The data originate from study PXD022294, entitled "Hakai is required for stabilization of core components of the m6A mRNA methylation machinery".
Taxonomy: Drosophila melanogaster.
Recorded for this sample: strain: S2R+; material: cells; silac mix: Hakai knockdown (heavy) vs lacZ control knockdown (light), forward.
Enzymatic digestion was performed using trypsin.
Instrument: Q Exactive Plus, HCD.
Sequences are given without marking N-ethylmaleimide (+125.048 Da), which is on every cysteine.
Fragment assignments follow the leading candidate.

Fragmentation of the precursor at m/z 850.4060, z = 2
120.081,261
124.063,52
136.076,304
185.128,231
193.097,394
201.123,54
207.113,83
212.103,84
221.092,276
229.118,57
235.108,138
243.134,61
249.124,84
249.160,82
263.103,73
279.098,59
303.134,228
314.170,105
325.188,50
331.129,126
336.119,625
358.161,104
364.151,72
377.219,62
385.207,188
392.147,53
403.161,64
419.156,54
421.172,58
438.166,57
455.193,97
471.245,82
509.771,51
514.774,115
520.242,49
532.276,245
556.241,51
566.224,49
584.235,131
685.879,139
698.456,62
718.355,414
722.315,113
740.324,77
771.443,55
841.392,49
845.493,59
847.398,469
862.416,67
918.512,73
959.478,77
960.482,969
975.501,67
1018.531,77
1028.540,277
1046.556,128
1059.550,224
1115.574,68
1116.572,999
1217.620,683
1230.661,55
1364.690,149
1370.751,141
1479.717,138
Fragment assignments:
185.128 → y1
314.170 → y2
385.207 → y3
532.276 → y4
718.355 → y5
847.398 → y6
960.482 → y7
1059.550 → y8
1116.572 → y9
1217.620 → y10
1364.690 → y11
1479.717 → y12
221.092 → b2
336.119 → b3
584.235 → b5
740.324 → b7
566.224 → b5-H2O
722.315 → b7-H2O
193.097 → a2
556.241 → a5
841.392 → prec-H2O 2+
235.108 → int DF-CO
243.134 → int LE
249.124 → int FT
263.103 → int DF
279.098 → int YD
364.151 → int DFT
421.172 → int DFTG
120.081 → immonium F
136.076 → immonium Y
Candidate peptides:
* GYDFTGVLEWFAER(+10.01) [99%]
Modifications: a heavy SILAC label on R14
Theoretical neutral mass: 1698.7917 Da
Explained intensity: 72%
Bonds covered: 12 of 13
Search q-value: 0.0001
Neutral mass: 1698.797 Da